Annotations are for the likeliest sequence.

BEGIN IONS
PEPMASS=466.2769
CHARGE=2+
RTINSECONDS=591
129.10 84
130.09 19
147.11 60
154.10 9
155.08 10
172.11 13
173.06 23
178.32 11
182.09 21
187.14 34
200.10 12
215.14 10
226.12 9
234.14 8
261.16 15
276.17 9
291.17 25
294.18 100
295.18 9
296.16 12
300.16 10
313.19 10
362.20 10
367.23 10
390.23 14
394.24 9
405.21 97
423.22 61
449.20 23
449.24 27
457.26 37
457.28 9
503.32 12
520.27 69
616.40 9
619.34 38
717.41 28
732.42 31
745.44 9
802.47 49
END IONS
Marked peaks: [(147.11, "y1"), (717.41, "y7"), (215.14, "b2"), (129.10, "y1-H2O"), (130.09, "y1-NH3"), (187.14, "a2"), (457.28, "precursor-H2O^2")]
Assignment: TLALSAIDK
Assignment confidence: 25%
Also possible: TLAEIKEK 15%; TLLEIQSK 10%
Another sequence also explains some of the peaks.
Observed mass: 930.539 Da
Likely also present: QALVASTNK (2+), giving b2 200.10, y2 261.16, b3 313.19, y3 362.20, y4 449.24, y5 520.27, y6 619.34, y7 732.42

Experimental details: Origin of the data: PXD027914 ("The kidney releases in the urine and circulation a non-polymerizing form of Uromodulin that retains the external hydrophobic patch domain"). Conditions of this sample: organism: Homo sapiens; method: Orbitrap Fusion Lumos, trypsin digest, EThcD. Cleavage enzyme: trypsin. Dissociation method: HCD.